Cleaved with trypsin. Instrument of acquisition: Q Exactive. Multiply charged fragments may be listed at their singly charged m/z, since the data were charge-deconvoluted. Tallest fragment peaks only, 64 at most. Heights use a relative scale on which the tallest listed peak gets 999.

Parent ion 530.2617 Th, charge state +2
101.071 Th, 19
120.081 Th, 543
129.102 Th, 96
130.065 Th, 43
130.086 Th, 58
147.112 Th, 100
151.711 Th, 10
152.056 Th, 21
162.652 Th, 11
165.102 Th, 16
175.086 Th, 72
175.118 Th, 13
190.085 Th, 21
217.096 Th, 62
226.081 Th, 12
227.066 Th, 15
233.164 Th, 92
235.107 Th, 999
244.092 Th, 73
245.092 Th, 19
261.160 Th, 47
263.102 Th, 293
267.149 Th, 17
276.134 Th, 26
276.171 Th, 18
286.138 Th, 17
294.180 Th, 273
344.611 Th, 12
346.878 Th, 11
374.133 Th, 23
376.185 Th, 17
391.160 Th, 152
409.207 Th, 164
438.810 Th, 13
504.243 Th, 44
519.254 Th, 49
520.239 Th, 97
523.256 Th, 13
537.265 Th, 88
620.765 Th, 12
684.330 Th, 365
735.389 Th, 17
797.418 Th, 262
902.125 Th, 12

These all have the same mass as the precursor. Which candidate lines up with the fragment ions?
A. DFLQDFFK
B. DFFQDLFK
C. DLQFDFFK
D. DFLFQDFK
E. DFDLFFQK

DFLFQDFK, listed as D. Counting the matched b and y ions gives 7 for A, 4 for B, 3 for C, 9 for D and 3 for E.

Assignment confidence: 99%
Ions assigned:
101.071 → imm. Q
120.081 → imm. F
129.102 → y_1-H2O
130.086 → y_1-NH3
147.112 → y_1
233.164 → internal FL-CO
235.107 → a_2
244.092 → internal QD
245.092 → b_2-H2O
261.160 → internal FL
263.102 → b_2
276.134 → internal FQ
276.171 → y_2-H2O
294.180 → y_2
376.185 → b_3
391.160 → internal FQD
409.207 → y_3
504.243 → internal LFQD
519.254 → y_4-H2O
520.239 → y_4-NH3
523.256 → b_4
537.265 → y_4
684.330 → y_5
797.418 → y_6